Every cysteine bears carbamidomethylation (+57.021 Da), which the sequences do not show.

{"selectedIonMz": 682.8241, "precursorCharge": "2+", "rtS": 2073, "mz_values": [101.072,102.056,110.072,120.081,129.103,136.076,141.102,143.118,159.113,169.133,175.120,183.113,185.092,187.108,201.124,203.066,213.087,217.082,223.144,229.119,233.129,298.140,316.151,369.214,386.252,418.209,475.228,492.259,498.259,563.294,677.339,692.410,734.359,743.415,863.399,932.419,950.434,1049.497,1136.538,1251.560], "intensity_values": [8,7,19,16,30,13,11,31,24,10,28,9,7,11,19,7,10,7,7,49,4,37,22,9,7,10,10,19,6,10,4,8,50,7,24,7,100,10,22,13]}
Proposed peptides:
1. IDSVSEGNAGPYR, 99%
Formula: C57H89N17O22 | Calculated mass: 1363.6368 Da | Share of listed intensity explained: 72% | Order taken from the database: G10-Y12
Labelled peaks:
- y1, 175.120
- y4, 492.259
- y5, 563.294
- y6, 677.339
- y7, 734.359
- y8, 863.399
- y9, 950.434
- y10, 1049.497
- y11, 1136.538
- y12, 1251.560
- b2, 229.119
- b3, 316.151
- y3-NH3, 418.209
- y4-NH3, 475.228
- y9-H2O, 932.419
- b3-H2O, 298.140
- a2, 201.124
- SV-CO internal, 159.113
- SV internal, 187.108
- DS internal, 203.066
- SE internal, 217.082
- imm(E), 102.056
- imm(Y), 136.076

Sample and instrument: The specimen is from Homo sapiens. Sample details: material: peripheral blood mononuclear cells; treatment: untreated control; extract: cytoplasmic proteins; method: LC-MS/MS, Q Exactive. The fragments were produced by HCD.